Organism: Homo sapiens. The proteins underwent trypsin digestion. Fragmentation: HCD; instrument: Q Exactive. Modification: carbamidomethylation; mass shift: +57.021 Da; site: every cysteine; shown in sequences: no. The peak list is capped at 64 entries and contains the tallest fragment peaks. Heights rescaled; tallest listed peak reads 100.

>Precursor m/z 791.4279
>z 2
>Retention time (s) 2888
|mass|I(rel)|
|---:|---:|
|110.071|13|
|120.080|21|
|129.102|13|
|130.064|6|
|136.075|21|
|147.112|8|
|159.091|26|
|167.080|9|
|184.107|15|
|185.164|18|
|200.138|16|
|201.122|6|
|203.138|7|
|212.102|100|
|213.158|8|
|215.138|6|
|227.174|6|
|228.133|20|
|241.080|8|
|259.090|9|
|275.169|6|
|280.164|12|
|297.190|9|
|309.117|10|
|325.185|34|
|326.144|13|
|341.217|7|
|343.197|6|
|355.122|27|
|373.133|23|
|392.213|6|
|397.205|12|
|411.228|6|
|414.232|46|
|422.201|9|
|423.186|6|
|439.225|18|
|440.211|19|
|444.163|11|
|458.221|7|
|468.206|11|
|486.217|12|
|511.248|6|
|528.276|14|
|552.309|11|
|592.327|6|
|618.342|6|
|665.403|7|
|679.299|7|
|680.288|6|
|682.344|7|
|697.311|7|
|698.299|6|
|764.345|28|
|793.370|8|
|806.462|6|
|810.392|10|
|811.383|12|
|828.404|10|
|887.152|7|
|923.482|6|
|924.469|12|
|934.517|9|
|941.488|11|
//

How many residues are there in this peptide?
The peptide has 14 residues.

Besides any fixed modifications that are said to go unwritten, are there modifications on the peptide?
No, none.

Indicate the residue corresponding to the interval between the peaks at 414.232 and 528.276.
The distance between the peaks is 114.044, which fits the residue mass of asparagine (N), 114.043.

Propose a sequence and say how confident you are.
EENIQTLLINPNIA
Conf.: confident, 99%

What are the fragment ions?
y2 +IA at 203.138 | y4 +PN at 414.232 | y5 +N at 528.276 | b2 +EE at 259.090 | b3 +N at 373.133 | b4 +I at 486.217 | b7 +QTL at 828.404 | b8 +L at 941.488 | y4-NH3 at 397.205 | y5-NH3 at 511.248 | b2-H2O at 241.080 | b3-H2O at 355.122 | b4-H2O at 468.206 | b6-H2O at 697.311 | b6-NH3 at 698.299 | b7-H2O at 810.392 | b7-NH3 at 811.383 | b8-H2O at 923.482 | b8-NH3 at 924.469 | a4 at 458.221 | internal INP at 325.185 | internal NPN at 326.144 | internal LIN at 341.217 | internal IQT at 343.197 | internal INPN at 439.225

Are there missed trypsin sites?
Missed cleavages: none.

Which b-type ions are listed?
b2, b3, b4, b7 and b8.

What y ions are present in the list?
y2, y4 and y5.